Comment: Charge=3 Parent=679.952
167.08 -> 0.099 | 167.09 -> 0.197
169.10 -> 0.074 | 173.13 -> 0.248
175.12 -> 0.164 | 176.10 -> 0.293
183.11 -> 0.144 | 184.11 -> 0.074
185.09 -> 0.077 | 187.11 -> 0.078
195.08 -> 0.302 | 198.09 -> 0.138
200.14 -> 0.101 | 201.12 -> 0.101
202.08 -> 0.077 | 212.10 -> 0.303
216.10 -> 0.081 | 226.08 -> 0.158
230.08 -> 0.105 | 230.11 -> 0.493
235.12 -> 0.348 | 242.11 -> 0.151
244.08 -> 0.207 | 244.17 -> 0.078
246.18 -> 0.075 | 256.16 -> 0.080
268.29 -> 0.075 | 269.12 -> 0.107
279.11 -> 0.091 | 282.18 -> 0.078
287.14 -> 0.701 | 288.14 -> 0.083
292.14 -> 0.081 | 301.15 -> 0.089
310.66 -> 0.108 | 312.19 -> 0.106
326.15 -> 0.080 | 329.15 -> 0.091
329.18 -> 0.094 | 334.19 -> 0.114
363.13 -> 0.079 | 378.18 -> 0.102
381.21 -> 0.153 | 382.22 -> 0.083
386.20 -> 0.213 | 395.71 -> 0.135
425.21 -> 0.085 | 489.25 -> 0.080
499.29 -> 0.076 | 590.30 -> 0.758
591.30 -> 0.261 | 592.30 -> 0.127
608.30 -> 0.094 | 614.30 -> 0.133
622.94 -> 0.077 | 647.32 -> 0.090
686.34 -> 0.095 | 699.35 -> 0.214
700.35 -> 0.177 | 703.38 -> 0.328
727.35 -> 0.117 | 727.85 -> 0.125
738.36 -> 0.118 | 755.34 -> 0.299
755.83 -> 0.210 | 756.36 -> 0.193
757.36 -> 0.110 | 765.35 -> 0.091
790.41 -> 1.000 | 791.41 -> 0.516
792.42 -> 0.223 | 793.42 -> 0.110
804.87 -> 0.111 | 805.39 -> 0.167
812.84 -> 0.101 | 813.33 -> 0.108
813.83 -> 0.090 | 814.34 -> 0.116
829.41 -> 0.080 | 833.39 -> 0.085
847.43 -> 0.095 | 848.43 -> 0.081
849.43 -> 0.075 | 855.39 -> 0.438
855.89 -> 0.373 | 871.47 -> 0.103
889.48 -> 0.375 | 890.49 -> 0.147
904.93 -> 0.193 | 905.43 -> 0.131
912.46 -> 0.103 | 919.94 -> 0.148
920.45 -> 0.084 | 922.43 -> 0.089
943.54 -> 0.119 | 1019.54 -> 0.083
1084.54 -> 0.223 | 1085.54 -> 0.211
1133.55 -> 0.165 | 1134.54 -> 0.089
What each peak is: no ion series assigned
Sequences that fit: no peptide assigned
Measured neutral mass: 2036.834 Da

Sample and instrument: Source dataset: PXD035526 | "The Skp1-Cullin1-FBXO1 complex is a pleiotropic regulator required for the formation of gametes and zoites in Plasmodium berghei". The biological material was derived from Plasmodium berghei anka. Conditions of this sample: strain: ANKA; extract: anti-HA co-immunoprecipitation. The fragment scans are low resolution (about ±0.5 m/z).